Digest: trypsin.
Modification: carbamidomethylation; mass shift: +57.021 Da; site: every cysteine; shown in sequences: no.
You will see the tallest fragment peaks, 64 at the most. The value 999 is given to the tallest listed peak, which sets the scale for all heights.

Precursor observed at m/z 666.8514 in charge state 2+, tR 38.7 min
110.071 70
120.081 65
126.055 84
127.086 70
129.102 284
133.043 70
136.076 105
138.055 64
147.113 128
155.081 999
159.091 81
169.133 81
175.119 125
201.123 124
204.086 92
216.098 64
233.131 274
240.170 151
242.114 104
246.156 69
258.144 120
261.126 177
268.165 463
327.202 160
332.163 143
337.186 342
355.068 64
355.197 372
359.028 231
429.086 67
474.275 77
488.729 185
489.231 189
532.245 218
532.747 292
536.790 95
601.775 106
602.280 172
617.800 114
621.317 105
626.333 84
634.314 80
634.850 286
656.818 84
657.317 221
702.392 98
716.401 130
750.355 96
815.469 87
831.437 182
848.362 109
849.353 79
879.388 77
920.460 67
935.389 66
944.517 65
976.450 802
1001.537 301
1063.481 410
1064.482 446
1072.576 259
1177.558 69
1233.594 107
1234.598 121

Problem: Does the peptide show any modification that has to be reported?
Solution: Yes (oxidation on M1).

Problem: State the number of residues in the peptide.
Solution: A total of 12 residues.

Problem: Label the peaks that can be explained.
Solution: y1 = 175.119, a2 = 233.131, b2 = 261.126, b3-64 = 268.165, b3 = 332.163, y4 = 474.275, y10^2 = 536.790, prec-64^2 = 634.850, y6 = 702.392, y7 = 831.437, y8 = 944.517, y9 = 1001.537, y10 = 1072.576

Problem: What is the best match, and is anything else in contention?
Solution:
1. M[Oxidation]LAGLEEVNKGR (prob. 0.99)

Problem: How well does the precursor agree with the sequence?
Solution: The deviation from the calculated m/z of 666.8506 is +1.1 ppm.

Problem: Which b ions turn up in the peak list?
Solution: b2 and b3.

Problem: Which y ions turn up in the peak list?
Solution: y1, y4, y6, y7, y8, y9 and y10.